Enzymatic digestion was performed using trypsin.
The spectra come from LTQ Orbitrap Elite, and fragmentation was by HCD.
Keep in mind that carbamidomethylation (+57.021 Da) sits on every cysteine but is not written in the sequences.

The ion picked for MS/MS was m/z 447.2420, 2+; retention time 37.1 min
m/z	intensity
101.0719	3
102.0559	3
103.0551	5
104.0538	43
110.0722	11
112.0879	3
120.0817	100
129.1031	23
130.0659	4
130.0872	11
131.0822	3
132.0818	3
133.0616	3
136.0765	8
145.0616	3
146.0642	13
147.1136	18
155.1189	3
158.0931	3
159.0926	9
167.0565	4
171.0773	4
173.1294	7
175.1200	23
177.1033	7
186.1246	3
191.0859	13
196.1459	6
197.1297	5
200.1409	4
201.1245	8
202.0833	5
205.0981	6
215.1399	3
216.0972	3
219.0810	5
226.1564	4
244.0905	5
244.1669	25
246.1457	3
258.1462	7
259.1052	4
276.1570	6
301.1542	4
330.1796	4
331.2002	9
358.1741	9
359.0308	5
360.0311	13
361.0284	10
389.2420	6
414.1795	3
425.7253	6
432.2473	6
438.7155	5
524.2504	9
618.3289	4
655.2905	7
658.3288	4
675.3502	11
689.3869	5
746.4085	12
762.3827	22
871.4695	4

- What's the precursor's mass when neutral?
  M = (m/z − 1.00728) × 2 = 892.469 Da.

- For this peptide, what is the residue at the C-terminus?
  Lysine, K.

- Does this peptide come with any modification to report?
  The answer is no.

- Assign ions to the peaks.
  y1: 147.1136
y2: 276.1570
y3: 389.2420
y6: 689.3869
y7: 746.4085
b2: 205.0981
b6: 618.3289
y1-H2O: 129.1031
y1-NH3: 130.0872
y2-H2O: 258.1462
a2: 177.1033
int(GSN): 259.1052
int(SNV): 301.1542
int(GSNV): 358.1741
Imm-E: 102.0559
Imm-F: 120.0817

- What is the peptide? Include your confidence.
  1. FGSNVIEK (confidence 0.99)
Likely co-fragmented peptide: MSGWTSPK/2 at m/z 447.22, with b2 219.0810, y2 244.1669, y3 331.2002, y4 432.2473, y6 675.3502, y7 762.3827